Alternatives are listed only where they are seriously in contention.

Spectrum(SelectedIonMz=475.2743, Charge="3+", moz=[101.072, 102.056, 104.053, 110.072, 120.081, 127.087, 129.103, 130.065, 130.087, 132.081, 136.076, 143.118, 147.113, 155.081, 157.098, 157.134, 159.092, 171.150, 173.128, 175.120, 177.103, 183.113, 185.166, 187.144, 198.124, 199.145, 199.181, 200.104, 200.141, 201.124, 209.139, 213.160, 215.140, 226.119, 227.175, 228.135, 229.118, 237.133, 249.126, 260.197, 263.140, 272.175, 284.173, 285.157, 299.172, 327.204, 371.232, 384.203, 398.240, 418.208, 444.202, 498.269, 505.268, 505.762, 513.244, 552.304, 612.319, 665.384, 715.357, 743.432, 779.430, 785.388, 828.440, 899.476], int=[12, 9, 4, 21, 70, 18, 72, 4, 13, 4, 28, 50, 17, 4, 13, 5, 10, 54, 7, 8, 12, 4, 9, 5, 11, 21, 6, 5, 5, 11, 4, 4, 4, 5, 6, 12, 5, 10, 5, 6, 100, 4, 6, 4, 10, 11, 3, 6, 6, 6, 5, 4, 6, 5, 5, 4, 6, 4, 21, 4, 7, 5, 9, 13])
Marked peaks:
mz,ion
101.072,imm(Q)
110.072,imm(H)
129.103,y1-H2O
130.087,y1-NH3
147.113,y1
171.150,a2
199.145,b2
284.173,y2
299.172,int VQA
327.204,int VVQ
398.240,int VVQA
444.202,y3
505.268,y9-H2O++
505.762,y9-NH3++
715.357,y6
828.440,y7
899.476,y8
Potential peptides:
* VVVVQAISALC(+57.02)HK, 99%
Molecular formula: C63H110N18O17S
Monoisotopic mass: 1422.8017 Da
Protein: Coatomer subunit gamma-2 (Copg2, Q9QXK3)
Location: 377-389
Order not fixed by the main ion series: V3-Q5, S8-L10

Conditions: The specimen is from Mus musculus. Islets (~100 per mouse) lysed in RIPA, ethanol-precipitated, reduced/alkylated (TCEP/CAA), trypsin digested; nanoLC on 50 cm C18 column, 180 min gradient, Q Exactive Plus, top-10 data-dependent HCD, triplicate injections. Sample details: strain: NOD; material: pancreatic islets. The protease here was trypsin. These are deconvoluted peaks, so an ion of higher charge, the precursor included, can appear at its 1+ m/z.